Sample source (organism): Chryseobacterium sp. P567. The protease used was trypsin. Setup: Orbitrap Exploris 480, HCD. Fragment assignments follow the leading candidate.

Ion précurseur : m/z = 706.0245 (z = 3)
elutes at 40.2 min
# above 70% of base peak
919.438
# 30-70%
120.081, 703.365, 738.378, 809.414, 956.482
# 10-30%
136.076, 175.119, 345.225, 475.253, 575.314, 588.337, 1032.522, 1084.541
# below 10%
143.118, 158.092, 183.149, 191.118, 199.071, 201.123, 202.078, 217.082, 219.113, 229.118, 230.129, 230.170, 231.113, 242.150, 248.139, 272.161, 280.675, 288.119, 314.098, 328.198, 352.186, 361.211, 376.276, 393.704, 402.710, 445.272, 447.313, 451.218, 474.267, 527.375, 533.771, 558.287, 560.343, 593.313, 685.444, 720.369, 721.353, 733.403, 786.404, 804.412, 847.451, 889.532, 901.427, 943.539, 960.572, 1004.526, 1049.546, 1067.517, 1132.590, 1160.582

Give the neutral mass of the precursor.
The calculation (m/z − 1.00728) × 3 returns 2115.052 Da.

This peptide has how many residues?
The peptide has 16 residues.

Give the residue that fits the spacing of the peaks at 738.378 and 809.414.
The match is alanine (A): gap 71.036, residue mass 71.037.

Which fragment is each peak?
- y1 +R, 175.119
- y3 +GI, 345.225
- y4 +E, 474.267
- y5 +T, 575.314
- y6 +Y, 738.378
- y7 +A, 809.414
- y8 +F, 956.482
- y9 +Q, 1084.541
- b1 +(+229.16)-M, 361.211
- b2 +N, 475.253
- b3 +I, 588.337
- b4 +D, 703.365
- b5 +T, 804.412
- b6 +D, 919.438
- b7 +L, 1032.522
- b8 +Q, 1160.582
- y1-NH3, 158.092
- y3-NH3, 328.198
- y5-NH3, 558.287
- y6-H2O, 720.369
- y6-NH3, 721.353
- y9-NH3, 1067.517
- y9-H2O 2+, 533.771
- b5-H2O, 786.404
- b6-H2O, 901.427
- a3, 560.343
- a7, 1004.526
- a8, 1132.590
- internal-FA-CO, 191.118
- internal-DT-H2O, 199.071
- internal-ID-CO, 201.123
- internal-DT, 217.082
- internal-FA, 219.113
- internal-ID, 229.118
- internal-LQ, 242.150
- internal-TEG, 288.119
- immonium F, 120.081
- immonium Y, 136.076
- tag ion, 230.170

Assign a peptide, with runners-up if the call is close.
1) (+229.16)-MNIDTDLQFAYTEGIR	very high, 99%

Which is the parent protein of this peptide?
Fructose-bisphosphate aldolase (fbaA, A0A411DRX4, Chryseobacterium indologenes), residues 282 to 297 (other genes whose proteins hold it: 2).

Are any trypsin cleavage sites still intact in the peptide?
No missed sites.

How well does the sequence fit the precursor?
Compared with the calculated m/z (706.0243), the error amounts to +0.3 ppm.